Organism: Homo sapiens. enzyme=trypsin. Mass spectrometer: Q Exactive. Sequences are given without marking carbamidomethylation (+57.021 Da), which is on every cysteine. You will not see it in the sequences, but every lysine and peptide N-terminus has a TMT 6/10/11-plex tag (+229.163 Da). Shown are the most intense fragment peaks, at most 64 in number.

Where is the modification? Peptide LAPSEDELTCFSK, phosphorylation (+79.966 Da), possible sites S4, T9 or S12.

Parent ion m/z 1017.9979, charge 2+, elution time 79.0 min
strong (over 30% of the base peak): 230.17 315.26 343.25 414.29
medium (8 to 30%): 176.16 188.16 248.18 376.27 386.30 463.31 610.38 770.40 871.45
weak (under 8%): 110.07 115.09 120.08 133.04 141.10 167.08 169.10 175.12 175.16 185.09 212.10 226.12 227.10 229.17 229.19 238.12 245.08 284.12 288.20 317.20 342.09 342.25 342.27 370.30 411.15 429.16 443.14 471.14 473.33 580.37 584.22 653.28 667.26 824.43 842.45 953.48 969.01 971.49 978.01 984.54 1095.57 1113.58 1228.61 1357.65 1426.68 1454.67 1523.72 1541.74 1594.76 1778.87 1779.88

Site = S4; peptide = LAPS(ph)EDELTCFSK. Take y5+ at 871.45, y6+ at 984.54 and y7+ at 1113.58: this evidence fits S4 and not T9. The ion evidence from y2+ at 463.31, y4+ at 770.40 and y5+ at 871.45 matches a modified S4 and not a modification on S12.

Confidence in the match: 0.99
Marked peaks: immonium F = 120.08, immonium C(cam) = 133.04, internal AP-CO = 141.10, internal AP = 169.10, whole tag = 230.17, internal ED = 245.08, a1+ = 315.26, b1+ = 343.25, y1+ = 376.27, a2+ = 386.30, b2+ = 414.29, y2+ = 463.31, b4-H3PO4+ = 580.37, y3+ = 610.38, y4+ = 770.40, b6-H3PO4+ = 824.43, y5+ = 871.45, b7-H3PO4+ = 953.48, p-H3PO4++ = 969.01, y6+ = 984.54, y7-H2O+ = 1095.57, y7+ = 1113.58, y8+ = 1228.61, y9+ = 1357.65, y10-H3PO4+ = 1426.68, y11-H3PO4+ = 1523.72, y12-H3PO4+ = 1594.76